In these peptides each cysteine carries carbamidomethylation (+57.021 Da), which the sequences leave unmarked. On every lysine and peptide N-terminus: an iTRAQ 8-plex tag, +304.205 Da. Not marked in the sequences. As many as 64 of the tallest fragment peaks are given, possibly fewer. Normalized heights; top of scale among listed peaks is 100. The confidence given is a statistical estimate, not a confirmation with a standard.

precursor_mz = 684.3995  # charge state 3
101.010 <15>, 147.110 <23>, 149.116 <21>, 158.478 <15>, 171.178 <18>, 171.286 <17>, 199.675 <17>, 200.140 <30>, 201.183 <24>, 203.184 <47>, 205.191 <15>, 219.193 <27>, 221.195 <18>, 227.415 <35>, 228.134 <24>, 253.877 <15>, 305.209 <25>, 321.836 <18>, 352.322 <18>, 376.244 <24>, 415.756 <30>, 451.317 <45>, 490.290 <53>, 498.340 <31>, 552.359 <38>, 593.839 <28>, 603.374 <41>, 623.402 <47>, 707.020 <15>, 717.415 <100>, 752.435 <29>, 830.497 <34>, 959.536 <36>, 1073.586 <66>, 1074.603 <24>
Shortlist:
  ANLNLENLLEATK 0.99
PTMs: only the fixed ones
Intensity explained: 56%
Backbone bonds with an ion: 11 of 12
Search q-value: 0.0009
Observed mass: 2050.177 Da
Order not fixed by the main ion series: none
Matched peaks:
101.010 <15> <?>, 147.110 <23> <?>, 149.116 <21> <?>, 158.478 <15> <?>, 171.178 <18> <?>, 171.286 <17> <?>, 199.675 <17> <?>, 200.140 <30> <int. NL-CO>, 201.183 <24> <?>, 203.184 <47> <?>, 205.191 <15> <?>, 219.193 <27> <?>, 221.195 <18> <?>, 227.415 <35> <?>, 228.134 <24> <int. NL>, 253.877 <15> <?>, 305.209 <25> <tag ion>, 321.836 <18> <?>, 352.322 <18> <?>, 376.244 <24> <b1>, 415.756 <30> <?>, 451.317 <45> <y1>, 490.290 <53> <b2>, 498.340 <31> <?>, 552.359 <38> <y2>, 593.839 <28> <?>, 603.374 <41> <b3>, 623.402 <47> <y3>, 707.020 <15> <?>, 717.415 <100> <b4>, 752.435 <29> <y4>, 830.497 <34> <b5>, 959.536 <36> <b6>, 1073.586 <66> <b7>, 1074.603 <24> <?>

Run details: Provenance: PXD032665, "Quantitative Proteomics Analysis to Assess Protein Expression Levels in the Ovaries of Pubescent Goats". The sample was sourced from Capra hircus. Conditions of this sample: strain: Anhui white goat; material: ovary; itraq mix: prepubertal and pubertal ovaries. The proteins were cleaved with trypsin. Measured on Q Exactive HF.